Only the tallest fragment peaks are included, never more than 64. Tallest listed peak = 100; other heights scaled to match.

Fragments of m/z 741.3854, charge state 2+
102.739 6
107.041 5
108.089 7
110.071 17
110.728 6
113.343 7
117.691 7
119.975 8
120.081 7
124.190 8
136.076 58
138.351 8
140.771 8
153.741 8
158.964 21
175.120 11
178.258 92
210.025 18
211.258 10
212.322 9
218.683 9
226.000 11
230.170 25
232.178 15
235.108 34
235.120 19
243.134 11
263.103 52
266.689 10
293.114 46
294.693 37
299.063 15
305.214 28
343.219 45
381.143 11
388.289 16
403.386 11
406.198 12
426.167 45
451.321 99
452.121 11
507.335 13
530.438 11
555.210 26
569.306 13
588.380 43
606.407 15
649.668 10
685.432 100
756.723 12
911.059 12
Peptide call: DFYELEPHK[TMTpro], probability 99%
Mods: a TMTpro tag on K9
Formula: C63[13C]7H101N13[15N]2O20
Bonds covered: 6 of 8
Measured neutral mass: 1480.756 Da
Residues whose order the peaks leave open: D1-F2, L5-E6
Fragment ions: y(1) (451.321); y(2) (588.380); y(3) (685.432); b(2) (263.103); b(3) (426.167); b(4) (555.210); a(2) (235.108); int PH (235.120); int EL (243.134); int YE (293.114); int YEL (406.198); immonium H (110.071); immonium F (120.081); immonium Y (136.076); cleaved tag (305.214)

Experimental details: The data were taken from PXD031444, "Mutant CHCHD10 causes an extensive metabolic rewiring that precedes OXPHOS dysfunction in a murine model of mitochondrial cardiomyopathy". In terms of species, the sample is from Mus musculus. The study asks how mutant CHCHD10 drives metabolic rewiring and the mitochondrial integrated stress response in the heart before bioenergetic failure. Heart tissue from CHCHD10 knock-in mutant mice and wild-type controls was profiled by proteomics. Sample details: material: heart. Proteolysis: trypsin. Acquisition: HCD on Orbitrap Fusion Lumos.